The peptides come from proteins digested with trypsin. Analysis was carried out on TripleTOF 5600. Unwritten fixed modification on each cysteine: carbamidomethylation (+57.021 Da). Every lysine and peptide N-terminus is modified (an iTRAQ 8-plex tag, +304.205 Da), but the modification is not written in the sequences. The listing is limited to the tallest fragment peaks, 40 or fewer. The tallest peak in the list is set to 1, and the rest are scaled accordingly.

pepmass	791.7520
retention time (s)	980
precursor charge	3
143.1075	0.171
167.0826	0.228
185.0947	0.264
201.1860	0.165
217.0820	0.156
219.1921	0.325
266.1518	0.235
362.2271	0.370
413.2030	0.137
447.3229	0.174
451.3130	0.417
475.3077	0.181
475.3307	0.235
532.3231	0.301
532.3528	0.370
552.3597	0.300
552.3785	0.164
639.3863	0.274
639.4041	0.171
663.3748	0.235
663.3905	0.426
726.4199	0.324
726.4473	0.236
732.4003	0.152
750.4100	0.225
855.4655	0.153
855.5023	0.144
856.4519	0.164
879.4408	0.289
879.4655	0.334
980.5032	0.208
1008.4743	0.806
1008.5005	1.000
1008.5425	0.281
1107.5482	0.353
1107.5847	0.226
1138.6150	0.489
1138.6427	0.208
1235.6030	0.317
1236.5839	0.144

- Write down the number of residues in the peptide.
  Residue count: 17.

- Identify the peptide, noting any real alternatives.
  GLGMSEEVQPSVESSTK - almost certain

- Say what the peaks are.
  y1: 451.3130
y2: 552.3597
y3: 639.4041
y4: 726.4199
y5: 855.4655
y8: 1138.6150
b1: 362.2271
b2: 475.3077
b4: 663.3748
b5: 750.4100
b6: 879.4655
b7: 1008.5005
b8: 1107.5482
b9: 1235.6030
b5-18: 732.4003
a2: 447.3229
int SE: 217.0820

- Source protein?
  AAA+ ATPase domain-containing protein (Ahy_A08g038749, A0A445BUG3), residues 206 to 222.

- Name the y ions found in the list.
  y1, y2, y3, y4, y5 and y8.

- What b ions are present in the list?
  b1, b2, b4, b5, b6, b7, b8 and b9.